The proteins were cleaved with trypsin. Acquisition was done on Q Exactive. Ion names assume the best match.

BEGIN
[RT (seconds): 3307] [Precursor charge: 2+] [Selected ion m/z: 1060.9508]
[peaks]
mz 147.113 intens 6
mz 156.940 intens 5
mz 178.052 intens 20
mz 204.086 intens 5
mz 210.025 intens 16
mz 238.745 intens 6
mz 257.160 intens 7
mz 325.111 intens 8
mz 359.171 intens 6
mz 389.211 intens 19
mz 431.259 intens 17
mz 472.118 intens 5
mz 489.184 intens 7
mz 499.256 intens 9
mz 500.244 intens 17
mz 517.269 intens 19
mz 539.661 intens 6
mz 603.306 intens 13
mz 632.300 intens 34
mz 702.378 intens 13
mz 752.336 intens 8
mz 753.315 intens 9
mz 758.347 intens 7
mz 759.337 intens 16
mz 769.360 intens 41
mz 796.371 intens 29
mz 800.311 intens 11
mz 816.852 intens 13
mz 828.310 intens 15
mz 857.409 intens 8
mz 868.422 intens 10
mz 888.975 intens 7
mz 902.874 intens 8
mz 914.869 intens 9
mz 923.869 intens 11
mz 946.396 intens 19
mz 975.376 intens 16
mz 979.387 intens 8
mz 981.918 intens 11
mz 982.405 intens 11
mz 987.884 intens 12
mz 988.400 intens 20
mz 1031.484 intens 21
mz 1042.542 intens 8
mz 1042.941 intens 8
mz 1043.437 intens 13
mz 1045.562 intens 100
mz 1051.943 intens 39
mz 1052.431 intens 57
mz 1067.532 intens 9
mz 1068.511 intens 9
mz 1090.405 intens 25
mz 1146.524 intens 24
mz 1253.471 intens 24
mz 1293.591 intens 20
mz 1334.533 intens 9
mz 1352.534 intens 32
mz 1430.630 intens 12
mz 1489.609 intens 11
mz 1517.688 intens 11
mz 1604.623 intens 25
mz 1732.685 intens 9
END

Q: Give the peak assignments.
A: 147.113 (y1 +K), 389.211 (y3 +NQ), 517.269 (y4 +Q), 632.300 (y5 +D), 769.360 (y6 +H), 868.422 (y7 +V), 1031.484 (y8 +Y), 1146.524 (y9 +D), 1293.591 (y10 +F), 1430.630 (y11 +H), 1517.688 (y12 +S), 759.337 (y12^2), 816.852 (y13^2 +D), 902.874 (y15^2 +GD), 946.396 (y16^2 +S), 981.918 (y17^2 +A), 828.310 (b9), 975.376 (b10 +F), 1090.405 (b11 +D), 1253.471 (b12 +Y), 1352.534 (b13 +V), 1489.609 (b14 +H), 1604.623 (b15 +D), 1732.685 (b16 +Q), 923.869 (b17^2 +N), 987.884 (b18^2 +Q), 257.160 (y2-H2O), 500.244 (y4-NH3), 752.336 (y6-NH3), 1334.533 (b13-H2O), 914.869 (b17-H2O^2), 979.387 (b18-NH3^2), 800.311 (a9), 1051.943 (prec-H2O^2), 1052.431 (prec-NH3^2)

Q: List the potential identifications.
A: ASASGDDSHFDYVHDQNQK [0.99]

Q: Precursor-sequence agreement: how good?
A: Theoretical m/z = 1060.9488, thus error = +1.8 ppm.

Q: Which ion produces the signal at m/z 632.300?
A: m/z 632.300 is labelled y5, which refers to the last 5 residues (DQNQK), charge 1+.